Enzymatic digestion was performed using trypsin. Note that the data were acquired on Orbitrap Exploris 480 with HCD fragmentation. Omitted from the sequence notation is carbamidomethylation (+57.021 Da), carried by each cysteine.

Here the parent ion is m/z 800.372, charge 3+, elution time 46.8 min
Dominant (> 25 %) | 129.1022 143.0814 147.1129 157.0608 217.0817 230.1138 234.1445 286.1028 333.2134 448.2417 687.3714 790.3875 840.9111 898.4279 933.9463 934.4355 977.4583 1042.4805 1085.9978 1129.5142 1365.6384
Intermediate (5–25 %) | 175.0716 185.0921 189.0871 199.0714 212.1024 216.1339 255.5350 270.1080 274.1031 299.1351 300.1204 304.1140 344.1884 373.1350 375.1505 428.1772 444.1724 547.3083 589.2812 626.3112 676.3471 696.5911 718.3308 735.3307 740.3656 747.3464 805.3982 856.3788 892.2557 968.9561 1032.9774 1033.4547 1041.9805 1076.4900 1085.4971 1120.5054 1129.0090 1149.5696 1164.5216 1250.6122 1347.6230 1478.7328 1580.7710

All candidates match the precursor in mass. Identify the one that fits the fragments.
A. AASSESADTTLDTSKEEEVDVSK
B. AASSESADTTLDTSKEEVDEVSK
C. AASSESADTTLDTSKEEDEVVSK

A, AASSESADTTLDTSKEEEVDVSK. The number of matched b and y ions is 23 for A, 21 for B and 21 for C.

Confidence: very strong, 99%
Interpreted peaks:
129.1022,y1-H2O
143.0814,b2
147.1129,y1
157.0608,internal SS-H2O
175.0716,internal SS
189.0871,internal TS
199.0714,internal SE-H2O
212.1024,b3-H2O
216.1339,y2-H2O
217.0817,internal SE
230.1138,b3
234.1445,y2
274.1031,internal SAD
286.1028,internal SSE-H2O
299.1351,b4-H2O
304.1140,internal SSE
333.2134,y3
375.1505,internal ASSE
428.1772,b5-H2O
448.2417,y4
547.3083,y5
676.3471,y6
790.3875,y14^2+
805.3982,y7
840.9111,y15^2+
898.4279,y16^2+
933.9463,y17^2+
934.4355,y8
968.9561,y18-NH3^2+
977.4583,y18^2+
1032.9774,y19-H2O^2+
1041.9805,y19^2+
1042.4805,y19^2+ M+1
1076.4900,y20-H2O^2+
1085.4971,y20^2+
1085.9978,y20^2+ M+1
1120.5054,y21-NH3^2+
1129.0090,y21^2+
1129.5142,y21^2+ M+1
1149.5696,y10
1164.5216,y22^2+
1250.6122,y11
1347.6230,y12-H2O
1365.6384,y12
1478.7328,y13